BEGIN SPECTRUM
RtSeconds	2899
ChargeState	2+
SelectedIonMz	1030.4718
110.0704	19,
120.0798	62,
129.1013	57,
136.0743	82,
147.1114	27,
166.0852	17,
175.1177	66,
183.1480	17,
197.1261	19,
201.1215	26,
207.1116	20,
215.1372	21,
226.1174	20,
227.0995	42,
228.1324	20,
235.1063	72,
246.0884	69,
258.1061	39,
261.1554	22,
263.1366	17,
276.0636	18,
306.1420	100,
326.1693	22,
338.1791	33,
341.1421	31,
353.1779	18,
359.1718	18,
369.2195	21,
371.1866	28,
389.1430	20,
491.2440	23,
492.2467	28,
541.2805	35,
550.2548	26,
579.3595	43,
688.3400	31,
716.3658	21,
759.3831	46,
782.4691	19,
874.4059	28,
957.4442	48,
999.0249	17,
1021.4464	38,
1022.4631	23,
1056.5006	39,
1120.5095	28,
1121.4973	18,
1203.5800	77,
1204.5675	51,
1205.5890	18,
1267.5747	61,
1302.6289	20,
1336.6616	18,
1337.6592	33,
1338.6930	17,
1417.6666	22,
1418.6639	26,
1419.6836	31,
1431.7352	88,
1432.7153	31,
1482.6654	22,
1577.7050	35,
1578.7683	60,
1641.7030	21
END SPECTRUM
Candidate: YAALC[Carbamidomethyl]DVFVM[Oxidation]DAFGTAHR
Confidence: 0.99
Formula: C91H134N24O27S2 | Theoretical neutral mass: 2058.9292 Da | Matched intensity: 43% | Cleavages seen: 11 of 17 | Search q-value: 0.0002 | Neutral mass: 2058.929 Da
Ions assigned:
- immonium H, 110.07
- immonium F, 120.08
- immonium Y, 136.07
- y1, 175.12
- a2, 207.11
- b2, 235.11
- b3, 306.14
- internal LC[Carbamidomethyl]D, 389.14
- y5, 541.28
- y6, 688.34
- y7, 759.38
- y8, 874.41
- y9-CH4SO, 957.44
- y9, 1021.45
- y10, 1120.51
- y11-CH4SO, 1203.58
- y11, 1267.57
- y13-CH4SO, 1417.67
- y13-CH4SO+i, 1418.66
- y14-CH4SO, 1577.71
- y14, 1641.70

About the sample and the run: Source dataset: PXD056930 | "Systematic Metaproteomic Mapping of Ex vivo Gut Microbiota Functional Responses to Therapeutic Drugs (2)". Sample details: organism: human gut metagenome; material: feces (ex vivo cultured gut microbiota). Protease for the digest: trypsin. Precursors were fragmented using HCD; instrument: Orbitrap Exploris 480.